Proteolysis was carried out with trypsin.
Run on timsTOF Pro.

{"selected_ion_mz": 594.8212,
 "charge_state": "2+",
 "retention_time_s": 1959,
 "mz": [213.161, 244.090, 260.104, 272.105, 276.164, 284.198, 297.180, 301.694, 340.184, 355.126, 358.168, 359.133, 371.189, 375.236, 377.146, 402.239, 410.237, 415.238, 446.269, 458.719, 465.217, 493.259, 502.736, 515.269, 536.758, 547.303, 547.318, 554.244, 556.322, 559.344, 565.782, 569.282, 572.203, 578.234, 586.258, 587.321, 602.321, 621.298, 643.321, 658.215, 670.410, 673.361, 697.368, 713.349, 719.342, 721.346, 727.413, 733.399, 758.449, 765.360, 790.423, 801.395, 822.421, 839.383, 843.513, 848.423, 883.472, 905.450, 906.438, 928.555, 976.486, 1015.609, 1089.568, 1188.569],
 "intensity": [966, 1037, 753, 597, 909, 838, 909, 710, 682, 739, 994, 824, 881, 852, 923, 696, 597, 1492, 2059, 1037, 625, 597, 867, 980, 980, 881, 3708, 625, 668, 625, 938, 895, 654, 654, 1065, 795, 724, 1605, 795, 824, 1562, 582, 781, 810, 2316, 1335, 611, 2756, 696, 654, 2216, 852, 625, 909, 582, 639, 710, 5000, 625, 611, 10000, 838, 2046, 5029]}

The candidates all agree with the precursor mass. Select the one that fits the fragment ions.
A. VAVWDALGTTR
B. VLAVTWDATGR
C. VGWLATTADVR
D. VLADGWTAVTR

Which one? D, VLADGWTAVTR.

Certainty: very high
Assigned peaks: 213.161 [b2], 276.164 [y2], 284.198 [b3], 359.133 [int DGW], 375.236 [y3], 446.269 [y4], 547.318 [y5], 733.399 [y6], 790.423 [y7], 905.450 [y8], 976.486 [y9], 1089.568 [y10]